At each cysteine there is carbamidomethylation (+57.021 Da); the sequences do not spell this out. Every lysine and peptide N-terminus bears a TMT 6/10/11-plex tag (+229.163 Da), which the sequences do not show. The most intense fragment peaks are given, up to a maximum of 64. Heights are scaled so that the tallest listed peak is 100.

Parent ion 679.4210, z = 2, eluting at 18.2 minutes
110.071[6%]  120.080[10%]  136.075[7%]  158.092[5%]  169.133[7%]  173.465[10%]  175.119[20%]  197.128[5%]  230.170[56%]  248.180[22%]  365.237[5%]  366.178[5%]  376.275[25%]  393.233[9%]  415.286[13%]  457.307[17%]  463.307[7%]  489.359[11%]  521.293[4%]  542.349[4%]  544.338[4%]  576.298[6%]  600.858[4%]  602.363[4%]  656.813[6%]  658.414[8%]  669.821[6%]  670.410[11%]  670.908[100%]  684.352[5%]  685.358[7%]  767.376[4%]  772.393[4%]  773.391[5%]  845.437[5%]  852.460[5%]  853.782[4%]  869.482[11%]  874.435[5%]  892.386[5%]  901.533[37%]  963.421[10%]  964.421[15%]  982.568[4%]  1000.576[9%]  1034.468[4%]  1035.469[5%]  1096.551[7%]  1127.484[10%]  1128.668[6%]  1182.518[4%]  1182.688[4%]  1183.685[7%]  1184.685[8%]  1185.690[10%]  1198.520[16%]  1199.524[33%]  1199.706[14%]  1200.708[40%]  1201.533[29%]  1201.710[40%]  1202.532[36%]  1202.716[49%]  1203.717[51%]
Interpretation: ARPWELK
Probability correct: 80%
Fragment ions:
y(1) 376.28
y(2) 489.36
y(5) 901.53
b(2) 457.31
b(5) 869.48
b(6) 982.57
b(5)-NH3 852.46
precursor-H2O++ 670.41
precursor-NH3++ 670.91
whole tag 230.17

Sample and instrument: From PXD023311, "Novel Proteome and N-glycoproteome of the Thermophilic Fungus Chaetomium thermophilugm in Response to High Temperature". The specimen is from Thermochaetoides thermophila. The sample: strain: CGMCC 3.17990; material: mycelium; medium: CCM medium; time: 3 days growth; temperature: 30, 50 and 55 °C mixed in one TMT set; fraction: 3. Protein cleavage by trypsin. Which instrument and fragmentation? Q Exactive Plus and HCD.